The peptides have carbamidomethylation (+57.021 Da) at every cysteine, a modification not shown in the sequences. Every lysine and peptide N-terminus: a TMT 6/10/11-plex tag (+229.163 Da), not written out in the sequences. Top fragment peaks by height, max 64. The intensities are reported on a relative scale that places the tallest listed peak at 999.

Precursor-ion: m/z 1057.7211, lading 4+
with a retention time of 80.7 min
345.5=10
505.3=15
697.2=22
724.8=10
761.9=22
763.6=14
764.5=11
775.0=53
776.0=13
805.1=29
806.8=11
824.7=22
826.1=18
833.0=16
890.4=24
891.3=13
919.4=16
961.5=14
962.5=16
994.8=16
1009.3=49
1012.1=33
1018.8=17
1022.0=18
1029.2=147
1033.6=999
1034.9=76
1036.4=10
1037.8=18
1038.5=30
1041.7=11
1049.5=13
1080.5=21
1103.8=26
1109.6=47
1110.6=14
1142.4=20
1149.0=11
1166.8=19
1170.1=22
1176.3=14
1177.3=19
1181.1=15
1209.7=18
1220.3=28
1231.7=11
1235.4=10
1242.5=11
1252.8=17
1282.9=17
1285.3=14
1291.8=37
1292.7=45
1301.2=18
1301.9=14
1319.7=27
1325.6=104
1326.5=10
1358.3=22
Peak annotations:
775.0	y9-H3PO4 2+
805.1	b5
890.4	b11 2+
1012.1	b14 2+
1033.6	precursor-H3PO4 4+
1080.5	b23-H3PO4 3+
1103.8	y14 2+
1291.8	b19 2+
Interpretation: DESEDTKEEEEGGEGEEEDTKES(+79.97)EEEEK
Posterior probability: 0.65
Competing matches: DESEDTKEEEEGGEGEEEDT(+79.97)KESEEEEK 0.25
Neutral mass: 4226.855 Da

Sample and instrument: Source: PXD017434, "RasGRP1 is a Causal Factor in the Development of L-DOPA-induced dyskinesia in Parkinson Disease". Species of origin: Mus musculus. The proteins underwent trypsin digestion. Run on Orbitrap Fusion, fragmented with CID. Fragment tolerance: 0.5 m/z.